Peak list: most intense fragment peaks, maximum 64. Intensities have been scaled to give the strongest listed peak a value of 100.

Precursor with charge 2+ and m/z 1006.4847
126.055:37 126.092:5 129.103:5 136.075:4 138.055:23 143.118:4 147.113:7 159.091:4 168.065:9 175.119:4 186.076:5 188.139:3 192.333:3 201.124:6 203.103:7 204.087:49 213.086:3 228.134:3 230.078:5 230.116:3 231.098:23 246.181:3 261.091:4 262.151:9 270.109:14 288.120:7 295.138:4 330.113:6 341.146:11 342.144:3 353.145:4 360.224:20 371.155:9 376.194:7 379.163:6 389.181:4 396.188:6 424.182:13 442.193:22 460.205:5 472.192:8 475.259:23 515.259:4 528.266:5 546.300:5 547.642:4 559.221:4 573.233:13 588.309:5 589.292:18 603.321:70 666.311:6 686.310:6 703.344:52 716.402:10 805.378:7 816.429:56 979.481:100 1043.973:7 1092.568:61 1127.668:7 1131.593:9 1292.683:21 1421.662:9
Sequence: TEGTAMESLLYLNNN[Deamidated]NVK
How sure: 0.95
Could also be: n/a
Molecular formula: C85H138N22O32S | Calculated mass: 2010.9568 Da | Cleavages seen: 13 of 17 | Source protein: Merozoite surface protein P92 (PF92, Q8ID66) | Location: 659-676 | Species: Plasmodium falciparum
Assignments: 147.113 (y1); 246.181 (y2); 360.224 (y3); 589.292 (y5); 703.344 (y6); 816.429 (y7); 979.481 (y8); 1092.568 (y9); 603.321 (y10++); 1292.683 (y11); 231.098 (b2); 288.120 (b3); 460.205 (b5); 129.103 (y1-H2O); 686.310 (y6-NH3); 213.086 (b2-H2O); 270.109 (b3-H2O); 371.155 (b4-H2O); 442.193 (b5-H2O); 573.233 (b6-H2O); 203.103 (a2); 201.124 (SL internal); 228.134 (LN internal); 230.078 (NN[Deamidated] internal); 230.116 (GTA internal); 261.091 (ME internal); 136.075 (immonium Y)

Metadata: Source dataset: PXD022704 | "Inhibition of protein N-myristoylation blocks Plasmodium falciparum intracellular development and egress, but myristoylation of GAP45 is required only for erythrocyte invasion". Species of origin: Plasmodium falciparum 3D7. Sample conditions: strain: 3D7; material: schizont-stage parasites (saponin-lysed infected erythrocytes); treatment: vehicle (DMSO); time: 11 hours labelling, 34 to 45 hours post-invasion; medium: RPMI 1640 with Albumax II; extract: YnMyr-labelled proteins, neutravidin enriched. Enzyme used for proteolysis: trypsin. The measurements were made on Q Exactive.